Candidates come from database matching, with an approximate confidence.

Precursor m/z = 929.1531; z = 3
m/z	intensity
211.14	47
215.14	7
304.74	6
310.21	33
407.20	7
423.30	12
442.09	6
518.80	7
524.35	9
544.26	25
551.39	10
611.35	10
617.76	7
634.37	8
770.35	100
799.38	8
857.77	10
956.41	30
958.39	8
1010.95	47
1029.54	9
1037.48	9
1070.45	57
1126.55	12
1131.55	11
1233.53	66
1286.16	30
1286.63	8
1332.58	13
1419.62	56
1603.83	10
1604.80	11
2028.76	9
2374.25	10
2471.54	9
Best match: LTPLVLKPFGNSVSVYNGEPEHMEK
Est. probability: 99%
Close rivals: none close
Elemental formula: C126H197N31O38S
Calculated mass: 2784.4157 Da
Matched intensity: 80%
Cleavages seen: 12 of 24
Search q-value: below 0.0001
Protein's organism: Mus musculus
Residues the ladder does not order: L1-T2, P3-V5, L6-K7, P8-S12, G18-E19, P20-E21, M23-K25
Annotation:
211.14	47	int PL
215.14	7	b2
304.74	6	unknown
310.21	33	int PLV
407.20	7	y3
423.30	12	int PLVL
442.09	6	unknown
518.80	7	unknown
524.35	9	b5
544.26	25	y4
551.39	10	int PLVLK
611.35	10	unknown
617.76	7	unknown
634.37	8	b12++
770.35	100	y6
799.38	8	unknown
857.77	10	y23+++
956.41	30	y8
958.39	8	unknown
1010.95	47	y18++
1029.54	9	unknown
1037.48	9	unknown
1070.45	57	y9
1126.55	12	unknown
1131.55	11	y20++
1233.53	66	y10
1286.16	30	y23++
1286.63	8	unknown
1332.58	13	y11
1419.62	56	y12
1603.83	10	unknown
1604.80	11	unknown
2028.76	9	unknown
2374.25	10	unknown
2471.54	9	unknown

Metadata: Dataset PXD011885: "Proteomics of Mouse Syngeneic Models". The sample was sourced from Mus musculus. Sample conditions: strain: EL4; tumor type: T cell lymphoma; extract: membrane-enriched fraction. The digest was prepared with trypsin. Spectra from Q Exactive, fragmentation method HCD.